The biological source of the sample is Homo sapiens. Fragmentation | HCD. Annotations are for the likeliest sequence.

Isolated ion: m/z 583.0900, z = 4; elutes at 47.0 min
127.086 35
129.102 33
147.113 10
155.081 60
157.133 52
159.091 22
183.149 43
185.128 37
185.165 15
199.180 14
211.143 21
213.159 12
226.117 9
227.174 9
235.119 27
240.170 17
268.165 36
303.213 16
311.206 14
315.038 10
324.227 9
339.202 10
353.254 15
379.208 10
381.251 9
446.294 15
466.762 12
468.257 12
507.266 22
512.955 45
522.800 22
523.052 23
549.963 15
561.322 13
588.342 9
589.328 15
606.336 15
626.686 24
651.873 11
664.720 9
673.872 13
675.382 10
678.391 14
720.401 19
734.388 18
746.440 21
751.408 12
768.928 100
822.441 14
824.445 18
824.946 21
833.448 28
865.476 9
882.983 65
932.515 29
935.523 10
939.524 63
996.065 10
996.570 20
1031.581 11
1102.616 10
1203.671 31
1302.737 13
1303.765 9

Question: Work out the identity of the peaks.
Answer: 147.113 y1; 446.294 y4; 561.322 y5; 746.440 y7; 932.515 y8; 466.762 y8 2+; 1031.581 y9; 1102.616 y10; 1203.671 y11; 1302.737 y12; 651.873 y12 2+; 720.401 y13 2+; 768.928 y14 2+; 512.955 y14 3+; 833.448 y15 2+; 882.983 y16 2+; 939.524 y17 2+; 626.686 y17 3+; 996.065 y18 2+; 522.800 y19 4+; 185.128 b2; 339.202 b4; 129.102 y1-H2O; 824.445 y15-H2O 2+; 157.133 a2; 311.206 a4; 127.086 int. GP-CO; 155.081 int. GP; 183.149 int. PI-CO; 185.165 int. IV-CO; 199.180 int. II-CO; 211.143 int. PI; 213.159 int. IV; 226.117 int. AGP; 227.174 int. II; 235.119 int. PH; 268.165 int. GPI; 324.227 int. PII; 381.251 int. GPII; 159.091 imm. W; 523.052 y19 4+ isotope; 824.946 y15-H2O 2+ isotope; 996.570 y18 2+ isotope

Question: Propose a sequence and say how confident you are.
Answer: LAGPIIVEPHVTAVWGKN[Deamidated]VSLK
Match confidence: fairly confident
Not ruled out: none close